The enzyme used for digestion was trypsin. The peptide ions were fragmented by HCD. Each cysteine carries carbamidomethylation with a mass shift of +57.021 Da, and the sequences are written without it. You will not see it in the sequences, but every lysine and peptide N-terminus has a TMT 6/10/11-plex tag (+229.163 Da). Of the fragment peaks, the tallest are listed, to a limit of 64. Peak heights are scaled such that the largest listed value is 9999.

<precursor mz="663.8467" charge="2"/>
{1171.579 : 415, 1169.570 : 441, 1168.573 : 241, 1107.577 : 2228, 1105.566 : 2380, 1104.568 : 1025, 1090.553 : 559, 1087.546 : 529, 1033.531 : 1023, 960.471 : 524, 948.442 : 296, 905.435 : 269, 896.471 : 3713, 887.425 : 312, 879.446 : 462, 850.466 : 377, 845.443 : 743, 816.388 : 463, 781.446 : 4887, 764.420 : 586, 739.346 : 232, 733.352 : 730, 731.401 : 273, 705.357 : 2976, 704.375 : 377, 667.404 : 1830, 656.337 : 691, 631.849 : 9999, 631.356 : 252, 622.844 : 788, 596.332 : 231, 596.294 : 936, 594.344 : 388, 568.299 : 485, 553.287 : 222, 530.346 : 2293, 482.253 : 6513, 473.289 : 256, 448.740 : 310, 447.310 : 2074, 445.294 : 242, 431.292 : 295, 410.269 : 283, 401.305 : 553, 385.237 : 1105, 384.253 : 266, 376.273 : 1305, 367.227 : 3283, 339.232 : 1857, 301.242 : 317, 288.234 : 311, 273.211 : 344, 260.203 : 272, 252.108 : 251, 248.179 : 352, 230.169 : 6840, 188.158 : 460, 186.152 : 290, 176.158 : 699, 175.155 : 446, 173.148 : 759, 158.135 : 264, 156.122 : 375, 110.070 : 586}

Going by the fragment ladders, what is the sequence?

The neutral mass of the precursor (m/z 663.8467, 2+) is 1325.679 Da.

y ions, from the C-terminus, starting at water plus a proton (19.018):
y1 376.273: +357.255 = K(+229.16)
y2 447.310: +71.037 = A
y3 594.344: +147.034 = M(+15.99)
y4 731.401: +137.057 = H
y5 845.443: +114.042 = N
y6 960.471: +115.028 = tentatively D
Intact peptide (MH+) less the final y ion: 366.22 = H with the terminal +229.16

Series: b; read from: N-terminus; start: a proton (1.007):
b1 367.227: +366.220 = H with the terminal +229.16
b2 482.253: +115.026 = tentatively D
b3 596.294: +114.041 = N
b4 733.352: +137.058 = H
The gap from the last b ion to the whole peptide (MH+, less water) is 575.32, which corresponds to an unassigned stretch

Combined: H[115.026 Da]NHM[+15.9949]AK. These steps give only the mass of each gap.

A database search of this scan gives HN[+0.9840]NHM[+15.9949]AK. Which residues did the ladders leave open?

115.026 = N[+0.9840] (calculated 115.027)
The whole peptide comes to 1325.692 Da, against 1325.679 measured.

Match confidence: firm
Peak assignments:
376.273,y1
447.310,y2
594.344,y3
731.401,y4
845.443,y5
960.471,y6
367.227,b1
482.253,b2
596.294,b3
733.352,b4
530.346,y3-CH4SO
667.404,y4-CH4SO
781.446,y5-CH4SO
896.471,y6-CH4SO
816.388,b5-CH4SO
887.425,b6-CH4SO
339.232,a1
568.299,a3
705.357,a4
631.849,prec-CH4SO++
110.070,immonium H
230.169,tag ion